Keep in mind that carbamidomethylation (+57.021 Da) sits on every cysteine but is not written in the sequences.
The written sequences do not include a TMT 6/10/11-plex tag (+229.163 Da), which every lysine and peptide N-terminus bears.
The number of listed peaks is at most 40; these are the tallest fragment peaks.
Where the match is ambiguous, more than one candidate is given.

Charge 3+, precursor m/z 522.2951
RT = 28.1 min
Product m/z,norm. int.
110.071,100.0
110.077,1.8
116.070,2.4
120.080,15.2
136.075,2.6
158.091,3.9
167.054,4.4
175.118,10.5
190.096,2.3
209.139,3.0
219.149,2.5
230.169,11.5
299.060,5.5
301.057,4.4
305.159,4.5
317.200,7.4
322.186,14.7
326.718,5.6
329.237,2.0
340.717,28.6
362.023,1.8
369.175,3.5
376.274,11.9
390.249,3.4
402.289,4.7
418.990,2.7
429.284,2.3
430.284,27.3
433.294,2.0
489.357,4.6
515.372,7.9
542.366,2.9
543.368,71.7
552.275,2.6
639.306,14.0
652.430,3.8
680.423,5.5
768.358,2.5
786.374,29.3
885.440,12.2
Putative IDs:
* SLLHVFSTEFR (confident, 99%)
Calculated monoisotopic mass: 1563.8612 Da | Mass error: +1.4 ppm | Matched intensity: 85% | From protein: Pseudouridine synthase (RPUSD2, A0A8V0ZYZ4) | Taxon: Gallus gallus | Precursor neutral mass: 1563.863 Da | Residues whose order the peaks leave open: T8-E9
Fragment matches: 110.071 H immonium | 120.080 F immonium | 158.091 y1-17 | 175.118 y1 | 230.169 cleaved tag | 305.159 y2-17 | 317.200 b1 | 322.186 y2 | 340.717 b4(2+) | 390.249 b5(2+) | 402.289 a2 | 430.284 b2 | 515.372 a3 | 543.368 b3 | 552.275 y4 | 639.306 y5 | 652.430 a4 | 680.423 b4 | 768.358 y6-18 | 786.374 y6 | 885.440 y7

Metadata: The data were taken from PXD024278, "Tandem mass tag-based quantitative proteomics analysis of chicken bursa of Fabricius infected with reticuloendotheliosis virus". The sample material stems from Gallus gallus. Protease for the digest: trypsin. Fragment spectra were generated by HCD and measured on Q Exactive Plus.